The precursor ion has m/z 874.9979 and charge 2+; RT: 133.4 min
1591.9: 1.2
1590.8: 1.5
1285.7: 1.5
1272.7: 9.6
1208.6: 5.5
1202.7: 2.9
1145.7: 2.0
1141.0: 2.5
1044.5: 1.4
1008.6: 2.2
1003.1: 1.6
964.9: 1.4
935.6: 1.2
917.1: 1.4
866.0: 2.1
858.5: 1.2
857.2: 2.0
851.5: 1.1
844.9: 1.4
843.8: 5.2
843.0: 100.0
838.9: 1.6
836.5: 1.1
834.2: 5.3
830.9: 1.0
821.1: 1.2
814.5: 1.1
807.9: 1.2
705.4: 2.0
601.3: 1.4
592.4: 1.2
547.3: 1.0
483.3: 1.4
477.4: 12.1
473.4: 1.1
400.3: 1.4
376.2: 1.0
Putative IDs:
1. [+229.1629]-GLM[+15.9949]GPLTELDTK[+229.1629] (prob. 0.99)
Modifications: a TMT 6/10/11-plex tag on the N-terminus, oxidation on M3 and a TMT 6/10/11-plex tag on K12; Formula: C71[13C]8H135N15[15N]2O24S; Precursor mass error: +1.0 ppm; Matched intensity: 18%; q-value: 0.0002; Organism: Homo sapiens; Observed mass: 1747.981 Da; Residues whose order the peaks leave open: G1-L2, G4-L6, T7-E8, T11-K12
Peak identities:
m/z 477.4: y2
m/z 1272.7: b10
m/z 1202.7: y9
m/z 866.0: precursor-H2O++
m/z 705.4: y4
m/z 400.3: b2
m/z 592.4: y3
m/z 814.5: b6

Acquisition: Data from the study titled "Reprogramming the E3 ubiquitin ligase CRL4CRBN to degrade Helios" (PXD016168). Species of origin: Homo sapiens. Conditions of this sample: run type: fraction series; strain: Jurkat; material: cells; health: T-cell acute lymphoblastic leukemia cell line; time: 4 hours; tmt channels: vehicle (DMSO) x3, ALV1 1 µM, ALV2 1 µM; fraction: 7. The proteins underwent trypsin digestion. Acquisition details: instrument Orbitrap Fusion Lumos, fragmentation CID. The fragment scans are low resolution (about ±0.5 m/z).